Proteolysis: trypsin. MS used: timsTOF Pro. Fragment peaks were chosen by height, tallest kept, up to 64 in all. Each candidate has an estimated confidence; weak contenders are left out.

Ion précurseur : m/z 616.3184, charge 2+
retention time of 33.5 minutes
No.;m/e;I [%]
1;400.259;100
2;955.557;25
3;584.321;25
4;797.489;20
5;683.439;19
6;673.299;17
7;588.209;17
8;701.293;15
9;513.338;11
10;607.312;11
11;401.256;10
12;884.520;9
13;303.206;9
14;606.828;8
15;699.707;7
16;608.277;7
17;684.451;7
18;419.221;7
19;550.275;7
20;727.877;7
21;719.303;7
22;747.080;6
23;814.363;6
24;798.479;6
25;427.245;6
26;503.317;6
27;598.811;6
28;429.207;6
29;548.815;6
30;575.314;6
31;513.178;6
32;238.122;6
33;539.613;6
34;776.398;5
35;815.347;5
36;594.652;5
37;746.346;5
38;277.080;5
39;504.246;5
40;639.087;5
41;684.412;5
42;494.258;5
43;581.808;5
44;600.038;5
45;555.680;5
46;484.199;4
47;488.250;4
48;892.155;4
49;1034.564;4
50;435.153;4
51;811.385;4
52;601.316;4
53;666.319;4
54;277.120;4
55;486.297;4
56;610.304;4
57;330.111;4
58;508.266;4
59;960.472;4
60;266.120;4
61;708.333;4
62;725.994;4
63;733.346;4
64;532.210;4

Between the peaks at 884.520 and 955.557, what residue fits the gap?
The observed gap, 71.037, agrees with the residue mass of alanine (A), 71.037.

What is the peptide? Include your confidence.
EM(+15.99)ASNGLIPGVK (confidence 99%)

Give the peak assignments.
303.206 is y3+ | 400.259 is y4+ | 513.338 is y5+ | 683.439 is y7+ | 797.489 is y8+ | 884.520 is y9+ | 955.557 is y10+ | 277.080 is b2+ | 435.153 is b4+ | 719.303 is b7+ | 330.111 is b3-H2O+ | 588.209 is b6-H2O+ | 701.293 is b7-H2O+ | 584.321 is prec-CH4SO++ | 607.312 is prec-H2O++

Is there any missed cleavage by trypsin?
No, none.

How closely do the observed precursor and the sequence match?
By calculation the m/z is 616.3212, which means an error of -4.5 ppm.

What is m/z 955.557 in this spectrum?
m/z 955.557 is identified as y10+, representing the last 10 residues (ASNGLIPGVK), charge 1+.

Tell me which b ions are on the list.
b2, b4 and b7.